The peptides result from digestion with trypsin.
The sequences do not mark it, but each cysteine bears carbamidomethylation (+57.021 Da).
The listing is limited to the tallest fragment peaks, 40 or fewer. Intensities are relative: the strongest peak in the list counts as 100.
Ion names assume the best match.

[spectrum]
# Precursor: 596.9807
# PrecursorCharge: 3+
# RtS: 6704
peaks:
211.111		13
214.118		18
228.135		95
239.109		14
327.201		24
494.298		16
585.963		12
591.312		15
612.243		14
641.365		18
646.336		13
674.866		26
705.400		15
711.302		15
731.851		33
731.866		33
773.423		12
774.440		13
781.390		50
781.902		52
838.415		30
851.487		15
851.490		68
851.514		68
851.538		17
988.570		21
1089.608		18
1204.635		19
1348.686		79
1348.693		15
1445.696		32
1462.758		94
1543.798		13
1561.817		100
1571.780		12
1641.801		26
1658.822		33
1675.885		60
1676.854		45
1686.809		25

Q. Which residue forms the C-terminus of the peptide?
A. Lysine, K.

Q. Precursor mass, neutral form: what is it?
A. Taking the proton mass 1.00728 off the m/z and then multiplying by 3 gives 1787.920 Da.

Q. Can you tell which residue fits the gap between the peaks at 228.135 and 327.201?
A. The distance between the peaks is 99.066, which fits the residue mass of valine (V), 99.068.

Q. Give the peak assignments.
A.
494.298 y4
641.365 y5 +F
851.514 y7 +PL
988.570 y8 +H
1089.608 y9 +T
1204.635 y10 +D
646.336 y11^2 +S
1348.693 y12 +G
1462.758 y13 +N
731.866 y13^2
1561.817 y14 +V
781.390 y14^2
838.415 y15^2 +N
228.135 b2 +IN
327.201 b3 +V
1445.696 y13-17
1543.798 y14-18
1658.822 y15-17
211.111 b2-17
591.312 precursor-17^3
214.118 NV internal
705.400 PLFSFL internal

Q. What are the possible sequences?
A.
1. INVNGSDTHPLFSFLK: near certain

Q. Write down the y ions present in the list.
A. y4, y5, y7, y8, y9, y10, y11, y12, y13, y14 and y15.

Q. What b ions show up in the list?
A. b2 and b3.

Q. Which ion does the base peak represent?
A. That peak, m/z 1561.817, is y14: the last 14 residues (VNGSDTHPLFSFLK), charge 1+.